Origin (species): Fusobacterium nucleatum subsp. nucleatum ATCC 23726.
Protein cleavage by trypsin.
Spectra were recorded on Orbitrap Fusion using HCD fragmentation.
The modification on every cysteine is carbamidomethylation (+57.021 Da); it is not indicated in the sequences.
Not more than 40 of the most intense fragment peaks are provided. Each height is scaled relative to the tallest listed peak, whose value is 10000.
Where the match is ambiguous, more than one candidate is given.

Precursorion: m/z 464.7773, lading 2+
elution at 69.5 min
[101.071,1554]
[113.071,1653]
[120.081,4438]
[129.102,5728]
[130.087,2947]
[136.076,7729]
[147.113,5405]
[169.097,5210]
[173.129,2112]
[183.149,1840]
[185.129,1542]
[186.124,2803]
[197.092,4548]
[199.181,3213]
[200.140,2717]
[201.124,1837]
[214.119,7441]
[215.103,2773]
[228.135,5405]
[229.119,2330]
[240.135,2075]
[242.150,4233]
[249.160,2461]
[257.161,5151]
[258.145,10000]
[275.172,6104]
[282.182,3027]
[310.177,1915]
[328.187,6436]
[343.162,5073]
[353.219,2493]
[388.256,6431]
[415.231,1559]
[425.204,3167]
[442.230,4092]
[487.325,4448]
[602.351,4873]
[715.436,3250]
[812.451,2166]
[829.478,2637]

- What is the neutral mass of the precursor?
  From (m/z − 1.00728) × 2 we get 927.540 Da.

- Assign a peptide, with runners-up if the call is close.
  VNLDVLQK (0.99)

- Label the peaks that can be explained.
  147.113 = y1 | 275.172 = y2 | 388.256 = y3 | 487.325 = y4 | 602.351 = y5 | 715.436 = y6 | 829.478 = y7 | 214.119 = b2 | 442.230 = b4 | 129.102 = y1-H2O | 130.087 = y1-NH3 | 257.161 = y2-H2O | 258.145 = y2-NH3 | 812.451 = y7-NH3 | 197.092 = b2-NH3 | 310.177 = b3-NH3 | 425.204 = b4-NH3 | 186.124 = a2 | 200.140 = NL-CO internal | 201.124 = LD-CO internal | 215.103 = DV internal | 228.135 = NL internal | 229.119 = LD internal | 242.150 = LQ internal | 328.187 = LDV internal | 343.162 = NLD internal | 101.071 = imm. Q

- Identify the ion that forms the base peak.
  Ion: y2-NH3. m/z: 258.145. Corresponds to the last 2 residues (QK), charge 1+ after loss of ammonia.

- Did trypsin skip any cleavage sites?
  The peptide contains none.

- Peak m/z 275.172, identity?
  Peak at m/z 275.172, assigned y2: the last 2 residues (QK), charge 1+.

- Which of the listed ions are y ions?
  y1, y2, y3, y4, y5, y6 and y7.